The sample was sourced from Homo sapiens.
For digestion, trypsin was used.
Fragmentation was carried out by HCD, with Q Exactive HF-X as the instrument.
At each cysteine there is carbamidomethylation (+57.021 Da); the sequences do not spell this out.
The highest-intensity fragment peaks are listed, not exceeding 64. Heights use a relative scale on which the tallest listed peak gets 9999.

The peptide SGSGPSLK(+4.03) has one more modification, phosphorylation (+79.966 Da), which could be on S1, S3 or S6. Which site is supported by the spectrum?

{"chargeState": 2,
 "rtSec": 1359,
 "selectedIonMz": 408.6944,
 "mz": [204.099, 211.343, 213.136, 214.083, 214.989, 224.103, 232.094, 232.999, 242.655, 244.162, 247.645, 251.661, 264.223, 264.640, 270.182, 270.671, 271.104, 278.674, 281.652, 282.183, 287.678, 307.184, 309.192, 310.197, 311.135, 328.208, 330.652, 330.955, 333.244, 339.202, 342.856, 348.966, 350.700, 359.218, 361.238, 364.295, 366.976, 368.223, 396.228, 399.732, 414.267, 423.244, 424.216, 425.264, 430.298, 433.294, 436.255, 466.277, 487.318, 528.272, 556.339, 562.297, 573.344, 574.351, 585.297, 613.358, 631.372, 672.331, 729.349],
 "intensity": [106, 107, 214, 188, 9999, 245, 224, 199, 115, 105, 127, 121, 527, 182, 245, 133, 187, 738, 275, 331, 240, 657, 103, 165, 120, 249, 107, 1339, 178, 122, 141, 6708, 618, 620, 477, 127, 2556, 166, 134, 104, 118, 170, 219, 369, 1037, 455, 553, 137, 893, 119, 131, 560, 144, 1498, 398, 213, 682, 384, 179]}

Modification site S6, peptide SGSGPS(+79.97)LK(+4.03). b3 at 232.094, y4^2+ at 264.640 and y5 at 585.297 can be matched with the modification on S6, but not with it on S3. Ion(s) b3 at 232.094, y5 at 585.297 and y6 at 672.331: match for S6, no match for S1.

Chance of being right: 0.99
Fragment annotation: {"204.099": "a3", "214.083": "b3-H2O", "232.094": "b3", "244.162": "y5-H3PO4^2+", "264.223": "y2", "264.640": "y4^2+", "271.104": "b4-H2O", "287.678": "y6-H3PO4^2+", "333.244": "y3-H3PO4", "430.298": "y4-H3PO4", "487.318": "y5-H3PO4", "528.272": "y4", "574.351": "y6-H3PO4", "585.297": "y5", "631.372": "y7-H3PO4", "672.331": "y6", "729.349": "y7"}